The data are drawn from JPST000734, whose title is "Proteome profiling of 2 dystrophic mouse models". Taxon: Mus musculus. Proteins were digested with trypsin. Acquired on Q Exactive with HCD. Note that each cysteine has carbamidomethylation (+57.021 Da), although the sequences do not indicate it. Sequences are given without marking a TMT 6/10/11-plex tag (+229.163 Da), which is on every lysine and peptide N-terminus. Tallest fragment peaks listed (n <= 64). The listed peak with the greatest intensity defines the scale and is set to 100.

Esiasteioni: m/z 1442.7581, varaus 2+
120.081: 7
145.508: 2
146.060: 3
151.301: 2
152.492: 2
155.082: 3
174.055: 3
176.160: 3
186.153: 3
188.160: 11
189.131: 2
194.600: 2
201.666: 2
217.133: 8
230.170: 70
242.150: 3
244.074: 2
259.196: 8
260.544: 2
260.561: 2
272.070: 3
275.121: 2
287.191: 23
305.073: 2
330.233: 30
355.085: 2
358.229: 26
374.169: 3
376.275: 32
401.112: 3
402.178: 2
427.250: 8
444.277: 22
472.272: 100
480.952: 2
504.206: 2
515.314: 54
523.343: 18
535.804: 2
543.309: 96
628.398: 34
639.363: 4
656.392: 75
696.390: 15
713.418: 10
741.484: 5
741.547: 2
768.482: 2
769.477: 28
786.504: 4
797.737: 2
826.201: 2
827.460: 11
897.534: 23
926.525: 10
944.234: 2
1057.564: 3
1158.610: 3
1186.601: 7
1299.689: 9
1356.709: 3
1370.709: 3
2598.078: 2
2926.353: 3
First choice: GANALLQCEIAGTGPFEVNW[Trp->Kynurenin]FK [90%]
Mods: oxidation to kynurenine on W20
Chemical formula: C125[13C]8H204N30[15N]2O37S
Calculated monoisotopic mass: 2883.4995 Da
Explained intensity: 88%
Source protein: Titin (Ttn, A2ASS6)
Protein positions: 4733-4754
Observed mass: 2883.502 Da
Order taken from the database: A11-T13, G14-E17
Fragment ions:
- F immonium, 120.081
- int(GP), 155.082
- intact tag, 230.170
- int(LQ), 242.150
- a(1), 259.196
- b(1), 287.191
- a(2), 330.233
- b(2), 358.229
- int(PFE), 374.169
- y(1), 376.275
- int(LQC), 402.178
- a(3), 444.277
- b(3), 472.272
- a(4), 515.314
- y(2), 523.343
- b(4), 543.309
- a(5), 628.398
- b(5)-17, 639.363
- b(5), 656.392
- y(3)-17, 696.390
- y(3), 713.418
- a(6), 741.484
- b(6), 769.477
- y(4), 827.460
- b(7), 897.534
- y(5), 926.525
- b(8), 1057.564
- a(9), 1158.610
- b(9), 1186.601
- b(10), 1299.689
- y(9), 1356.709